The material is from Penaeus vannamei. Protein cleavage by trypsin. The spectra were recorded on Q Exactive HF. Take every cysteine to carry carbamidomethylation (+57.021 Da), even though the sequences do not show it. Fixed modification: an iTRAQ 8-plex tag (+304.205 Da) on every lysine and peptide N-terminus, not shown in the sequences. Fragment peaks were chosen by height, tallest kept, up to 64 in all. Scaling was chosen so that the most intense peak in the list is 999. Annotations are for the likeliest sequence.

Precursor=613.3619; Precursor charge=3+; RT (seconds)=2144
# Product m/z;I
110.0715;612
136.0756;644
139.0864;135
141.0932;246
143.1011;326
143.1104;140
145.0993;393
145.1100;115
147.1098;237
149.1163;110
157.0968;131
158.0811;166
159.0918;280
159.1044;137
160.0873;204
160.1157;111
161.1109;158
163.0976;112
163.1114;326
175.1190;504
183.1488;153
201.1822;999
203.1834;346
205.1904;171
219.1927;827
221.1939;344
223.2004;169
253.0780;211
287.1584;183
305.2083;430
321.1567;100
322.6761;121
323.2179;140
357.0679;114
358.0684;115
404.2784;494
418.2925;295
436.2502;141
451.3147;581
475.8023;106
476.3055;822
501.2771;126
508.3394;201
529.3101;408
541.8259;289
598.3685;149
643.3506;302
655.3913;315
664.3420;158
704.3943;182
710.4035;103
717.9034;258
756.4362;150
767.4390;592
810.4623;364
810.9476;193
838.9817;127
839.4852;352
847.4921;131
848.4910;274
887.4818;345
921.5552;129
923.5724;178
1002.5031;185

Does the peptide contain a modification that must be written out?
Modifications to report: none.

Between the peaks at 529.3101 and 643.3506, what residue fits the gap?
Gap: 114.0405 | Match: asparagine (N) | Residue mass: 114.0429

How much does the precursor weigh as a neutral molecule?
That works out to 1837.064 Da: (m/z − 1.00728) × 3.

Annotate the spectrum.
y1 (175.12), y5 (529.31), y6 (643.35), y7 (756.44), y8 (887.48), y9 (1002.50), y10^2+ (717.90), b1 (404.28), b3^2+ (476.31), b4^2+ (541.83), b5^2+ (598.37), b6^2+ (655.39)

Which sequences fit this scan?
VKDMINPVTGR (confidence 99%)